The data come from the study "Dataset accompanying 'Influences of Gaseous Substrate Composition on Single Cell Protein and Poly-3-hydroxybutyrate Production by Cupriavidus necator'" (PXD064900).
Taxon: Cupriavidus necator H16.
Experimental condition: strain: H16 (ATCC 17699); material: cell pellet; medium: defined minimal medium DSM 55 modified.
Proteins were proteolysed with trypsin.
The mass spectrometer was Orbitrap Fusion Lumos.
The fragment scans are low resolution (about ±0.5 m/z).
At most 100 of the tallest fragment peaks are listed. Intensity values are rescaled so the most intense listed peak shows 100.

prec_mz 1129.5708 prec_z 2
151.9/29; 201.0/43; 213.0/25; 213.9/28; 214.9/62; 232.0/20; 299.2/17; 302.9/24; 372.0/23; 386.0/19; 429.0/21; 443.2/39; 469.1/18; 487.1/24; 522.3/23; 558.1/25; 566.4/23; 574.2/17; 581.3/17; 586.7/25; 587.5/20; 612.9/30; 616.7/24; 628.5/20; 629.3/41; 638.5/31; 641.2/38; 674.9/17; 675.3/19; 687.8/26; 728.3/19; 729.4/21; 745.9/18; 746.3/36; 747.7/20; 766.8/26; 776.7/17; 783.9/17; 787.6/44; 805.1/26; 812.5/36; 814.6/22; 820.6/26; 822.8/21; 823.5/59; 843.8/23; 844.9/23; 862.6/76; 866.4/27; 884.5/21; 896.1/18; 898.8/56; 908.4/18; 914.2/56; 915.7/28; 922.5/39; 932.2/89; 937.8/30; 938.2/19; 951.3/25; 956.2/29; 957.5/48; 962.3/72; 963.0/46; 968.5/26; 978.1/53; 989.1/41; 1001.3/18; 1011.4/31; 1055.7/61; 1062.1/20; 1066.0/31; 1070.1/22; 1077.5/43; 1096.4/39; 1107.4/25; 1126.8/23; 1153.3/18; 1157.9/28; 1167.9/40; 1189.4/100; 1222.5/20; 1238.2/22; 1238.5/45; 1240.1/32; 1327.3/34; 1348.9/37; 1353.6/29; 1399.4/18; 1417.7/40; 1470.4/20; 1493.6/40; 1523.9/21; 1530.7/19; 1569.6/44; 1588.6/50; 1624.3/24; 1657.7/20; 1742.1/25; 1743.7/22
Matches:
* DIAEEIGLDLPAM[+15.9949]QATSAQLR: very likely
Chemical formula: C95H160N26O35S; Bond coverage: 10 of 20; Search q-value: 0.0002; From protein: 3-Hydroxyisobutyrate dehydrogenase (H16_A3004, Q0K7E1); Protein's organism: Cupriavidus necator; Measured neutral mass: 2257.127 Da
Assignments: 487.1: y4, 574.2: y5, 675.3: y6, 746.3: y7, 1189.4: y11, 1417.7: y13, 1530.7: y14, 915.7: y17++, 429.0: b4, 558.1: b5, 728.3: b7, 956.2: b9, 729.4: y7-NH3, 823.5: b8-H2O, 201.0: a2